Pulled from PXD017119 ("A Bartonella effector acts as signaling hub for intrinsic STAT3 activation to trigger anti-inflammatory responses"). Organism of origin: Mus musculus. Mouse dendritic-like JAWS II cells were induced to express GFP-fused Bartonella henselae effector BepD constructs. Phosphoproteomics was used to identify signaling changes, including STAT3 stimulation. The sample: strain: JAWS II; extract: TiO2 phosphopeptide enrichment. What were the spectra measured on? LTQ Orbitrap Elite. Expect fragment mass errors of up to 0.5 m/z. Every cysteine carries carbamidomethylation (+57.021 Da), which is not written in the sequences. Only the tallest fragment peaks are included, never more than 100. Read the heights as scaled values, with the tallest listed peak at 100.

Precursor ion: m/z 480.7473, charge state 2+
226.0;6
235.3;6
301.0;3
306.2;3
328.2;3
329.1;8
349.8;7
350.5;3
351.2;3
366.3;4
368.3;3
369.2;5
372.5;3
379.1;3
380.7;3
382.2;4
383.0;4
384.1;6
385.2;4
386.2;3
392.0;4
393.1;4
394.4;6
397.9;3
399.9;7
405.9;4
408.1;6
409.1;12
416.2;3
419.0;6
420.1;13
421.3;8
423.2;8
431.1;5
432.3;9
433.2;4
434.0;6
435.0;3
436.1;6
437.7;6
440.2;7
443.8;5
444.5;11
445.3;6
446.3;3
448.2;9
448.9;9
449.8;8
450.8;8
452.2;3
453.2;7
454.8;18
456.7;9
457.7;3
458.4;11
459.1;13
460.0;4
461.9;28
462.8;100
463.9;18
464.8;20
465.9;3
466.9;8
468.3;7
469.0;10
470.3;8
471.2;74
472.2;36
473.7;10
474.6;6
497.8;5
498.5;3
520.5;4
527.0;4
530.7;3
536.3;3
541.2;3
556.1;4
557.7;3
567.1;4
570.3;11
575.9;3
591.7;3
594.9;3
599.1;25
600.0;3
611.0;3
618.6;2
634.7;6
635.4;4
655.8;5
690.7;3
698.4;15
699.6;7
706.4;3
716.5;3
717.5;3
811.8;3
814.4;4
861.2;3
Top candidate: VYKEMYK 50%; or YVVTGM(ox)FK 10%
Precursor neutral mass: 959.480 Da
Identified fragments, assuming the first: 698.4 [y5], 570.3 [y4], 699.6 [y5 13C], 814.4 [b6]